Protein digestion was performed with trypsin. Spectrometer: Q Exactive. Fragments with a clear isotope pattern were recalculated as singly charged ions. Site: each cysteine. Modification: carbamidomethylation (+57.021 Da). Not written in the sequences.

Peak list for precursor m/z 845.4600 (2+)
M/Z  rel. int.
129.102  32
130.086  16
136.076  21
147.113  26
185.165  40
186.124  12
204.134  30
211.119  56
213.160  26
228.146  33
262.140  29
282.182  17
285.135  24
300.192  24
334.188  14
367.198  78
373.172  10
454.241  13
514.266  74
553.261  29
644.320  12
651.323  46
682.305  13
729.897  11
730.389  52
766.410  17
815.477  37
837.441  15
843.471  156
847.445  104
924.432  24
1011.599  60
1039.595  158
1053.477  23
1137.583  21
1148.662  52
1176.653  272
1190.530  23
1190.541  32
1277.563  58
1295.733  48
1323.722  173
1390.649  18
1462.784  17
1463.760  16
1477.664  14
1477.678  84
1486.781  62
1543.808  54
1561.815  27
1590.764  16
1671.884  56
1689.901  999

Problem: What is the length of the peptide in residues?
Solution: Length: 14 residues.

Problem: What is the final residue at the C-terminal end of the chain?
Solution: Lysine, i.e. K.

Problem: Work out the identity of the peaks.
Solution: 147.113 is y1 +K; 204.134 is y2 +G; 367.198 is y3 +Y; 514.266 is y4 +F; 651.323 is y5 +H; 847.445 is y7 +PV; 1462.784 is y12; 228.146 is b2 +AR; 454.241 is b4 +PE; 730.389 is b6 +YL; 843.471 is b7 +I; 1039.595 is b9 +PV; 1176.653 is b10 +H; 1323.722 is b11 +F; 1486.781 is b12 +Y; 1543.808 is b13 +G; 129.102 is y1-18; 130.086 is y1-17; 186.124 is y2-18; 211.119 is b2-17; 815.477 is a7; 1011.599 is a9; 1148.662 is a10; 1295.733 is a11; 285.135 is internal HF; 334.188 is internal PVH; 644.320 is internal PVHFY; 136.076 is imm. Y

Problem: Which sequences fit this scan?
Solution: ARPEYLIPVHFYGK - 0.99